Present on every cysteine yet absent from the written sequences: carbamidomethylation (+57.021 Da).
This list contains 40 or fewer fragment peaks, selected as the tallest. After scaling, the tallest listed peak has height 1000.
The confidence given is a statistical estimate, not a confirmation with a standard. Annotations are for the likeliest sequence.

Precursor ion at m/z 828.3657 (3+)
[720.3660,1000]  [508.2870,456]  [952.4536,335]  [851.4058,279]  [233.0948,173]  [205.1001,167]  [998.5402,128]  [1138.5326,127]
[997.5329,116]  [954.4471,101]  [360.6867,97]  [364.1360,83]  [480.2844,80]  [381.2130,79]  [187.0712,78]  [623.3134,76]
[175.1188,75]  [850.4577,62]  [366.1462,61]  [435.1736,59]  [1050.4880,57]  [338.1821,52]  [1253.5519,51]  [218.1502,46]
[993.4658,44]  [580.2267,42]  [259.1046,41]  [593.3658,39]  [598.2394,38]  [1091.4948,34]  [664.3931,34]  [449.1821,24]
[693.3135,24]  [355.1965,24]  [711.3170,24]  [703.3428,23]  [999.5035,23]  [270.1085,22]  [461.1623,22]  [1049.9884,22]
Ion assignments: y1 +R at 175.1188, y2 +Y at 338.1821, y4 +GL at 508.2870, y5 +D at 623.3134, y6 +P at 720.3660, y6^2+ at 360.6867, y7 +M at 851.4058, y8 +T at 952.4536, y9 +W at 1138.5326, y10 +D at 1253.5519, b2 +TM at 233.0948, b3 +M at 364.1360, b4 +A at 435.1736, b5 +Y at 598.2394, b6 +L at 711.3170, y6-17 at 703.3428, b5-18 at 580.2267, b6-18 at 693.3135, a2 at 205.1001, SGN internal at 259.1046, PDG internal at 270.1085, MAY internal at 366.1462
Potential peptides:
#1 TMMAYLSSSGNSDWTMPDGLYR: 0.90
PTMs: none
Explained intensity: 77%
Bond coverage: 14 of 21
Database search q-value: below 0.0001
Protein match: Penicillin-binding protein PBP1A (pbp1a, A0AAX1K0V0)
Neutral mass: 2482.075 Da
Apparently also in the isolation window: DATDGVQSVHVAVNHPDEINTLFDAAIVYAK, 4+, precursor 828.16. Ions: b2 at 187.0712, y2 at 218.1502, y3 at 381.2130, y4 at 480.2844, y5 at 593.3658, y9 at 997.5329

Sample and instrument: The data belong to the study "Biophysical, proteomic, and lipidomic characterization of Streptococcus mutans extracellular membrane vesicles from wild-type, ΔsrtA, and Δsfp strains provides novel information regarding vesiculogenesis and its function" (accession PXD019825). Material from Streptococcus mutans serotype C was analysed. Conditions of this sample: material: cytoplasmic membrane; medium: Terleckyj defined medium; genotype: srtA deletion. Digestion protease: trypsin. Instrument used: Q Exactive HF.